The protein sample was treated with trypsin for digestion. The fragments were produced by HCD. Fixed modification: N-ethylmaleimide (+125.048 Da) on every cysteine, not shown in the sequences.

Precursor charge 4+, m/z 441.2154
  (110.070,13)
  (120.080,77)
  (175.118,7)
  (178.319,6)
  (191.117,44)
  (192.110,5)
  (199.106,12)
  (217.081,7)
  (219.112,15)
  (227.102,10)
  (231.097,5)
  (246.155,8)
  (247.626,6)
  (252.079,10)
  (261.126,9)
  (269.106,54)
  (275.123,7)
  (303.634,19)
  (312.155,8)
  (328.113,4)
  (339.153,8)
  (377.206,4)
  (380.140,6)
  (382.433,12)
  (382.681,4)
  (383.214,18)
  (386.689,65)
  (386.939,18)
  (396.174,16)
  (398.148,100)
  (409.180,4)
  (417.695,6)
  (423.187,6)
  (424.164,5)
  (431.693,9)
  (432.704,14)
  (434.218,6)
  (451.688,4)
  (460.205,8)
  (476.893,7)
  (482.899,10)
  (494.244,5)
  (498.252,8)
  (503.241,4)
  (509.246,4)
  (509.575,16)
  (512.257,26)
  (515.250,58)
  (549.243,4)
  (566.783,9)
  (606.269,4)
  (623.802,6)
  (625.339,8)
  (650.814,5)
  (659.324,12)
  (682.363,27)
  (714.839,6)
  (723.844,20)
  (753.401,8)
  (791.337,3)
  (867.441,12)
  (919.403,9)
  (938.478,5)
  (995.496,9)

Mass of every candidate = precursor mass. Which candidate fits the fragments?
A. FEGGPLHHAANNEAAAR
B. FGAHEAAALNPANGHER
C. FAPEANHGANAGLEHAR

Final answer: C, FAPEANHGANAGLEHAR. Match counts for b and y ions: 3 for A, 1 for B and 21 for C.

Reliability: confident, 99%
Ion assignments:
  120.080 imm F
  386.689 y15++++
  515.250 y15+++
  191.117 a2
  682.363 y6
  512.257 y4
  723.844 y14++
  383.214 y3
  386.939 y15++++ isotope
  219.112 b2
  110.070 imm H
  659.324 y13++
  199.106 PE-CO internal
  867.441 y8
  482.899 y14+++
  227.102 PE internal
  995.496 y10
  566.783 y11++
  625.339 y5
  753.401 y7
  246.155 y2
  498.252 y10++
  175.118 y1
  623.802 y12++
  714.839 y14-H2O++
  434.218 y8++
  247.626 y4-H2O++
  192.110 y3++
  938.478 y9
  650.814 y13-NH3++
  494.244 y4-H2O
  549.243 PEANH internal
  377.206 y7++